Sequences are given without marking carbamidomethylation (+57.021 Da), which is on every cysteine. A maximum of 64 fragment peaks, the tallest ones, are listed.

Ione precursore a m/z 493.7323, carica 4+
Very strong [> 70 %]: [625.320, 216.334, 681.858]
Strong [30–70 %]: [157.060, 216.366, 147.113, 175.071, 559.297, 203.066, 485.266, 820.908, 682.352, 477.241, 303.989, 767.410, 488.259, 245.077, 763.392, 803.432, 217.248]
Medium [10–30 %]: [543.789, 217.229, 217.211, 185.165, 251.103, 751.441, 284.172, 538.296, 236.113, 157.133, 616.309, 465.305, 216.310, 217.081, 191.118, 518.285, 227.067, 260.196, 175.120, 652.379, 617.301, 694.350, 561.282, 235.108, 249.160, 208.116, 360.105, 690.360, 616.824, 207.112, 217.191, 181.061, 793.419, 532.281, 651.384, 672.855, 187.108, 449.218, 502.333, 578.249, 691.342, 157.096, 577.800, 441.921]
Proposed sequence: SDEDYLYREELAGFHK (confidence 0.99)
PTMs: none; Precursor mass error: -0.5 ppm; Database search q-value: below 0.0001; From protein: NADPH--cytochrome P450 reductase (POR, Q3SYT8); Position in protein: 569-584; Observed mass: 1970.900 Da; Order not fixed by the main ion series: S1-D2, R8-L11, G13-F14
Matched peaks: 147.113 is y1; 284.172 is y2; 488.259 is y4; 559.297 is y5; 543.789 is y9++; 625.320 is y10++; 681.858 is y11++; 763.392 is y12++; 820.908 is y13++; 203.066 is b2; 616.309 is y10-H2O++; 672.855 is y11-H2O++; 175.071 is a2; 360.105 is int(DED)

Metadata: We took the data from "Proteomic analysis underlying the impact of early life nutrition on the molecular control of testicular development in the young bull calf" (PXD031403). This sample is of Bos taurus origin. Recorded for this sample: material: testes parenchyma. The protease used was trypsin. Acquisition details: instrument Q Exactive, fragmentation HCD.